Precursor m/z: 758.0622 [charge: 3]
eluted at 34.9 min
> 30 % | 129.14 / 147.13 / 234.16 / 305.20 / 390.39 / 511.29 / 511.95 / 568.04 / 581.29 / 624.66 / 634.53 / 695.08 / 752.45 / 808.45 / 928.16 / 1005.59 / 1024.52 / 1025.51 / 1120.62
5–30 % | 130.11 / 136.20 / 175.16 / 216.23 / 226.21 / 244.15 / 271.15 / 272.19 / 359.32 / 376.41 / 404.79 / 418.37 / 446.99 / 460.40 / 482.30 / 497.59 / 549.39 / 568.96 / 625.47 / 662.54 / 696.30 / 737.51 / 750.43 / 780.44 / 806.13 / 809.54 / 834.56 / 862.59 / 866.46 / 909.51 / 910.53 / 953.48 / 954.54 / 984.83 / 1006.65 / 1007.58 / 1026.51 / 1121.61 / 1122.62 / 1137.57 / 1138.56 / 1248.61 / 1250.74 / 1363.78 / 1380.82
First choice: RNPNVNLTDKDGNTALMIASK
Conf.: 0.99
PTMs: none | Molecular formula: C94H162N30O33S | Calculated monoisotopic mass: 2271.1641 Da | Explained intensity: 62% | Bonds covered: 16 of 20 | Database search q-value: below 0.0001 | From protein: Kinase D-interacting substrate of 220 kDa (KIDINS220, Q9ULH0) | Location: 225-245
Ion assignments: 752.45 parent-H2O+++, 1024.52 b9, 568.04 b10-H2O++, 129.14 a1 or y1-H2O, 234.16 y2, 305.20 y3, 1025.51 b9 13C, 928.16 b17++, 634.53 b11++, 808.45 b7, 1120.62 y11, 624.66 y12++, 147.13 y1, 581.29 b5, 1005.59 y10, 862.59 b16++, 780.44 a7 or y15-H2O++, 953.48 y18++, 1121.61 y11 13C, 806.13 b15++, 909.51 b8, 418.37 y4, 809.54 b7 13C, 271.15 b2, 984.83 b18++, 549.39 y5, 1006.65 y10 13C, 482.30 b4, 834.56 y8, 404.79 b7++, 1363.78 y13, 216.23 y2-H2O, 1248.61 y12, 136.20 b2++

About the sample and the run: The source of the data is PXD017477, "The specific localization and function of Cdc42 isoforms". Sample organism: Homo sapiens. Conditions of this sample: strain: HEK; material: cell lysate; extract: GFP-Trap immunoprecipitation, on-bead trypsin/LysC digest; time: 2 days after transfection. Enzymatic digestion was performed using trypsin. Acquisition details: instrument Orbitrap Fusion, fragmentation HCD. Low-resolution MS/MS; allow 0.5 m/z on fragment masses.